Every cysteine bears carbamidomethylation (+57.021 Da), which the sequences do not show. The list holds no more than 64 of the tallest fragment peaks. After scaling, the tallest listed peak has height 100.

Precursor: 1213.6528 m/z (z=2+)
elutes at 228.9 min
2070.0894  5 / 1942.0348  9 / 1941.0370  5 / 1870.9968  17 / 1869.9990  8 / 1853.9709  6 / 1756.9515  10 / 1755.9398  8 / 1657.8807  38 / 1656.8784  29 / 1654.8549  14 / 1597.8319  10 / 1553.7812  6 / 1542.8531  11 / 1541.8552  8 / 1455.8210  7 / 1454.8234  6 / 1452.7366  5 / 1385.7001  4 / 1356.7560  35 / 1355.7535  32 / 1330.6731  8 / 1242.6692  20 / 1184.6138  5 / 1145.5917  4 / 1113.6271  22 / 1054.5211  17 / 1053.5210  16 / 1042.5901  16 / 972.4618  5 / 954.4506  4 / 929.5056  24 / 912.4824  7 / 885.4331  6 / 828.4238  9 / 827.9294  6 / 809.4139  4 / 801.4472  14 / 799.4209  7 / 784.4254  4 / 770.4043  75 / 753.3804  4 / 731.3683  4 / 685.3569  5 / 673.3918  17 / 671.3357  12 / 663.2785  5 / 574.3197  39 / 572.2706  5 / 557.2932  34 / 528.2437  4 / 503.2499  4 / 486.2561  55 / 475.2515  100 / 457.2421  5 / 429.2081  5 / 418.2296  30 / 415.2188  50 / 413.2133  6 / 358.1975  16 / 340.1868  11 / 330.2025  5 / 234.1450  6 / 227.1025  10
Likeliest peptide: (ac)-TTLGAANVDSVLEAIQQVVGPSSK
ID confidence: strong, 90%
Modifications: acetylation on the N-terminus
Calculated monoisotopic mass: 2425.2700 Da
Intensity explained: 87%
Annotated peaks: 227.1025 -> b2-H2O; 234.1450 -> y2; 330.2025 -> a3; 340.1868 -> b3-H2O; 358.1975 -> b3; 415.2188 -> b4; 418.2296 -> y4; 457.2421 -> y5-H2O; 475.2515 -> y5; 486.2561 -> b5; 557.2932 -> b6; 574.3197 -> y6; 671.3357 -> b7; 673.3918 -> y7; 753.3804 -> b8-NH3; 770.4043 -> b8; 784.4254 -> y8-NH3; 801.4472 -> y8; 885.4331 -> b9; 912.4824 -> y9-NH3; 929.5056 -> y9; 954.4506 -> b10-H2O; 972.4618 -> b10; 1042.5901 -> y10; 1053.5210 -> b11-H2O; 1054.5211 -> b11-H2O iso1; 1113.6271 -> y11; 1184.6138 -> b12; 1242.6692 -> y12; 1355.7535 -> y13; 1356.7560 -> y13 iso1; 1454.8234 -> y14; 1455.8210 -> y14 iso1; 1541.8552 -> y15; 1542.8531 -> y15 iso1; 1656.8784 -> y16; 1657.8807 -> y16 iso1; 1755.9398 -> y17; 1756.9515 -> y17 iso1; 1869.9990 -> y18; 1870.9968 -> y18 iso1; 1941.0370 -> y19; 1942.0348 -> y19 iso1

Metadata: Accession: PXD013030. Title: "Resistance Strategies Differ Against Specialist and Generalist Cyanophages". The proteins underwent trypsin digestion. Instrument: Q Exactive; fragmentation: HCD.